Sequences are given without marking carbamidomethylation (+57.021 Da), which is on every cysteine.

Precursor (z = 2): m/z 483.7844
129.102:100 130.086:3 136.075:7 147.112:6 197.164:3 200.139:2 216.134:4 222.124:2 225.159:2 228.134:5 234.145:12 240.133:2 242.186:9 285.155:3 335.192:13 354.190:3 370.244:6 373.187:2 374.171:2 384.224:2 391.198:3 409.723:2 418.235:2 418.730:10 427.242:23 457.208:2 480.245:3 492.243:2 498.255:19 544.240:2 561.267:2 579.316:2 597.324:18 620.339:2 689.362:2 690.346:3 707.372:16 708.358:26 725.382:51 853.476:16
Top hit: IKQVYTSK
Posterior probability: 99%
Lower-ranked matches: none close
Chemical formula: C44H75N11O13
Error: -0.3 ppm
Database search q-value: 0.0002
From protein: YD repeat protein (Fjoh_0606, A5FMC0)
Neutral mass: 965.554 Da
Fragment assignments:
129.102 100 y1-H2O
130.086 3 y1-NH3
136.075 7 imm(Y)
147.112 6 y1
197.164 3 unassigned
200.139 2 int QV-CO
216.134 4 y2-H2O
222.124 2 unassigned
225.159 2 b2-NH3
228.134 5 int QV
234.145 12 y2
240.133 2 unassigned
242.186 9 b2
285.155 3 unassigned
335.192 13 y3
354.190 3 y6-H2O^2
370.244 6 b3
373.187 2 unassigned
374.171 2 unassigned
384.224 2 unassigned
391.198 3 int QVY
409.723 2 unassigned
418.235 2 y7-H2O^2
418.730 10 y7-NH3^2
427.242 23 y7^2
457.208 2 unassigned
480.245 3 y4-H2O
492.243 2 int QVYT
498.255 19 y4
544.240 2 unassigned
561.267 2 unassigned
579.316 2 y5-H2O
597.324 18 y5
620.339 2 unassigned
689.362 2 unassigned
690.346 3 unassigned
707.372 16 y6-H2O
708.358 26 y6-NH3
725.382 51 y6
853.476 16 y7

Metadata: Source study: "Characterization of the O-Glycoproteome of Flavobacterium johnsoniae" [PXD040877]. Biological source: Flavobacterium johnsoniae UW101. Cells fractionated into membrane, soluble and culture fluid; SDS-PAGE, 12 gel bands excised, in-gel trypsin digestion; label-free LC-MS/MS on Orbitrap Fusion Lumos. Experimental condition: strain: UW101; extract: SDS-PAGE gel bands, trypsin digest. Enzyme used for proteolysis: trypsin. Tandem mass spectra were obtained on Orbitrap Fusion Lumos.